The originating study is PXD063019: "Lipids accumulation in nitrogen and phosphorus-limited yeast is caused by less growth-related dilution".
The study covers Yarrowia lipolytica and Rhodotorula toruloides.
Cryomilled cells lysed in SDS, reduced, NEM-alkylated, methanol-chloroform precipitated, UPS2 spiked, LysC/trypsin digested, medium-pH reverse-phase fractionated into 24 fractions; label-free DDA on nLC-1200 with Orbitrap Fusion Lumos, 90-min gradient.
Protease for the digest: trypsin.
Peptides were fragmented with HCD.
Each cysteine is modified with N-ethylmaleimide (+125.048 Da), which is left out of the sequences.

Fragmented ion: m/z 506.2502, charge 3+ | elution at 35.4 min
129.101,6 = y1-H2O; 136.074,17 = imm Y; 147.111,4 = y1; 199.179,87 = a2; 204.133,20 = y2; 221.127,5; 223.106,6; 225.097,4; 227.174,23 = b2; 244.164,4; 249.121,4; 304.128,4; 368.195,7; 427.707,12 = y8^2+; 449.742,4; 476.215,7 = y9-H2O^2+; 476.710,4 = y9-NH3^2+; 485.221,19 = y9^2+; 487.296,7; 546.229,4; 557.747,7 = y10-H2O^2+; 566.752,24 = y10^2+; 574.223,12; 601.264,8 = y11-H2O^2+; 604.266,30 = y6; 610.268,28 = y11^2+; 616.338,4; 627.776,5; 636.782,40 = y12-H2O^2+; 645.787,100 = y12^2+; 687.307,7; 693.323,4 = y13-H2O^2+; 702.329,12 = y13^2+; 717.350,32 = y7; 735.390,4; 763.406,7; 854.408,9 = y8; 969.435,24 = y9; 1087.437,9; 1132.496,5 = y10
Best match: LIASYN[Deamidated]HLGNNDGK
Est. probability: 99%
Share of listed intensity explained: 84% | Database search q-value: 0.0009 | Neutral mass: 1515.729 Da | Order taken from the database: G9-D12